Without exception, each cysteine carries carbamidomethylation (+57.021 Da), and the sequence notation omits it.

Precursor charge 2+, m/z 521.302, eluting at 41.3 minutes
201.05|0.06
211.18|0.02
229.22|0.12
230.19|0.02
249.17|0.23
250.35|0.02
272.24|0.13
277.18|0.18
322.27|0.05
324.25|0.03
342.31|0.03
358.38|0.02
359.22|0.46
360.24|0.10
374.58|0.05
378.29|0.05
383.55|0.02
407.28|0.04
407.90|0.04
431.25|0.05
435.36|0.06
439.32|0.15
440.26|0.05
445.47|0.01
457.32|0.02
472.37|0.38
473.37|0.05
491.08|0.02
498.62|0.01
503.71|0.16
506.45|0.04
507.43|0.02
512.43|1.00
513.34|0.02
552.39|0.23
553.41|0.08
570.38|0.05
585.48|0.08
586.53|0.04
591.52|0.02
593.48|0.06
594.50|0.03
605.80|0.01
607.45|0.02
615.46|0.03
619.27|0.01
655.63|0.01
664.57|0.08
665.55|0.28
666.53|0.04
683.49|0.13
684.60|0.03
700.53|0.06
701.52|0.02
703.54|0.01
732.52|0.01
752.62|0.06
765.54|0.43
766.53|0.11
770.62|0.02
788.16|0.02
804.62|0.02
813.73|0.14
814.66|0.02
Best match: EVLDILSPR
Match confidence: 99%
Modifications: none
Formula: C46H80N12O15
Calculated mass: 1040.5866 Da
Matched intensity: 63%
Backbone bonds with an ion: 6 of 8
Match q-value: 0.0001
Protein match: Peptidyl-prolyl cis-trans isomerase (Tb07.28B13.640, Q57WF8)
Measured neutral mass: 1040.589 Da
Residues whose order the peaks leave open: E1-V2, P8-R9
Ion assignments: {"211.18": "b2-H2O+", "229.22": "b2+", "272.24": "y2+", "324.25": "b3-H2O+", "359.22": "y3+", "360.24": "y3+ iso1", "439.32": "b4-H2O+", "440.26": "b4-H2O+ iso1", "457.32": "b4+", "472.37": "y4+", "473.37": "y4+ iso1", "512.43": "precursor-H2O++", "552.39": "b5-H2O+", "553.41": "b5-H2O+ iso1", "570.38": "b5+", "585.48": "y5+", "586.53": "y5+ iso1", "665.55": "b6-H2O+", "666.53": "b6-H2O+ iso1", "683.49": "b6+", "684.60": "b6+ iso1", "700.53": "y6+", "701.52": "y6+ iso1", "813.73": "y7+", "814.66": "y7+ iso1"}

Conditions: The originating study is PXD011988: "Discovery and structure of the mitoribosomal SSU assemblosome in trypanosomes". Sample origin: Trypanosoma brucei brucei TREU927. Conditions of this sample: strain: TREU927; material: affinity-purified mitoribosomal small subunit assembly intermediate. Protein digestion was performed with trypsin. Data acquired on LTQ Orbitrap Elite. Fragment masses are of low resolution, good to about 0.5 m/z.